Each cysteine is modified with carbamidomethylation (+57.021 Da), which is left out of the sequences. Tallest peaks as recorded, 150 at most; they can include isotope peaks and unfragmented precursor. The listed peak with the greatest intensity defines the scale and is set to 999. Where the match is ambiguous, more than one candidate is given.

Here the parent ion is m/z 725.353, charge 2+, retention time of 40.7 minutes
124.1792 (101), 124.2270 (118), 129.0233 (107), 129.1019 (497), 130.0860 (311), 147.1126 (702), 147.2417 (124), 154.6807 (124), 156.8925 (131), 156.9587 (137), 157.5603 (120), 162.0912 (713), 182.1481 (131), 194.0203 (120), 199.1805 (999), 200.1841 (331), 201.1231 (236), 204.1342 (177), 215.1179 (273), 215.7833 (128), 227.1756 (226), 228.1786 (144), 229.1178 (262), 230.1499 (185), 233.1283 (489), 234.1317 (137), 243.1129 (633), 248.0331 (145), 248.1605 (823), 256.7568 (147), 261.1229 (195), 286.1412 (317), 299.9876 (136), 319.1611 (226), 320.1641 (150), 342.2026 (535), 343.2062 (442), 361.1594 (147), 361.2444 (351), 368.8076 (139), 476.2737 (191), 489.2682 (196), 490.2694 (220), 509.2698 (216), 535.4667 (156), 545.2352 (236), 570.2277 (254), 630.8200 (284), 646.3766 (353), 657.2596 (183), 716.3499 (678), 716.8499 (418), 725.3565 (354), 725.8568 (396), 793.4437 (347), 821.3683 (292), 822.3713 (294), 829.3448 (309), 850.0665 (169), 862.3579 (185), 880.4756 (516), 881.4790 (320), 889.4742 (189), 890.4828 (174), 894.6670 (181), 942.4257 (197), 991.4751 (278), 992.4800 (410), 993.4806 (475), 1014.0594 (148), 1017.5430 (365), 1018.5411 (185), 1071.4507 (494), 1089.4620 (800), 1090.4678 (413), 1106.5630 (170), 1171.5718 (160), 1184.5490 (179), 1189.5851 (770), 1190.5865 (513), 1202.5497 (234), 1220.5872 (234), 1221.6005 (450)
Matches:
- (+42.01)-FAGDHSFGIDLTK, 85%
- anything else, 15%
Calculated monoisotopic mass: 1448.6936 Da
Share of listed intensity explained: 60%
Source protein: Uncharacterized protein (Fjoh_3246, A5FEV3)
Observed mass: 1448.691 Da
Residues whose order the peaks leave open: G3-D4, G8-I9
Marked peaks:
129.1019 y1-H2O
130.0860 y1-NH3
147.1126 y1
162.0912 a1
201.1231 int ID-CO
229.1178 int ID
230.1499 y2-H2O
233.1283 a2
234.1317 a2 isotope
243.1129 b2-H2O
248.1605 y2
261.1229 b2
286.1412 int GID
342.2026 int IDL
361.2444 y3
476.2737 y4
509.2698 y9²⁺
545.2352 b10²⁺
570.2277 b5
630.8200 y12²⁺
646.3766 y6
657.2596 b6
716.3499 precursor-H2O²⁺
716.8499 precursor-H2O²⁺ isotope
725.3565 precursor²⁺
725.8568 precursor²⁺ isotope
793.4437 y7
880.4756 y8
881.4790 y8 isotope
1017.5430 y9
1018.5411 y9 isotope
1071.4507 b10-H2O
1089.4620 b10
1090.4678 b10 isotope
1171.5718 y11-H2O
1189.5851 y11
1190.5865 y11 isotope
1202.5497 b11

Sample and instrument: The sample under study is from Flavobacterium johnsoniae UW101. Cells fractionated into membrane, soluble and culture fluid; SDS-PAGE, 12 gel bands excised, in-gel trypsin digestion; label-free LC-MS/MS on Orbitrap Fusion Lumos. Sample details: strain: UW101; extract: SDS-PAGE gel bands, trypsin digest. Proteins were proteolysed with trypsin. Instrument for these spectra: Orbitrap Fusion Lumos.